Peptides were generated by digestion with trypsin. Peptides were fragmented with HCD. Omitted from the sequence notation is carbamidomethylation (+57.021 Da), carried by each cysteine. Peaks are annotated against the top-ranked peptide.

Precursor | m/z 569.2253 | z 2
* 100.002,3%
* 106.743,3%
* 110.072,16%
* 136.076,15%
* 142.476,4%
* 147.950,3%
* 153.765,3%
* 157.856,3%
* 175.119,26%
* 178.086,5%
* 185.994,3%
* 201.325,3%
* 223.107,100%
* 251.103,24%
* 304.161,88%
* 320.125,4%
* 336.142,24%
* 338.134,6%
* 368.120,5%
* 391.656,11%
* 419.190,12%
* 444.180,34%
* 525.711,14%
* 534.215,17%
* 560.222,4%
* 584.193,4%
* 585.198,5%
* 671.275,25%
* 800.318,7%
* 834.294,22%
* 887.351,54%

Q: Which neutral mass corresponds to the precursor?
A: That works out to 1136.436 Da: (m/z − 1.00728) × 2.

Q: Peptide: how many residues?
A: Residues: 9.

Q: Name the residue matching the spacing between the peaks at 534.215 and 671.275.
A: The gap equals 137.060 and corresponds to histidine (H), which has a residue mass of 137.059.

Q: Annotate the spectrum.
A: 110.072: immonium H, 136.076: immonium Y, 175.119: y1, 223.107: a2, 251.103: b2, 304.161: y2, 320.125: b3-H2O, 336.142: y5^2, 338.134: b3, 368.120: int HDD, 391.656: y6-H2O^2, 419.190: y3, 444.180: y7^2, 525.711: y8^2, 534.215: y4, 560.222: precursor-H2O^2, 671.275: y5, 800.318: y6, 834.294: b7, 887.351: y7

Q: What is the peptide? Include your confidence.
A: SYSEHDDER (confident)

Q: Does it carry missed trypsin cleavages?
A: No missed cleavages.

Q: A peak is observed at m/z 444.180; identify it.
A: Assignment for m/z 444.180: y7^2, i.e. the last 7 residues (SEHDDER), charge 2+.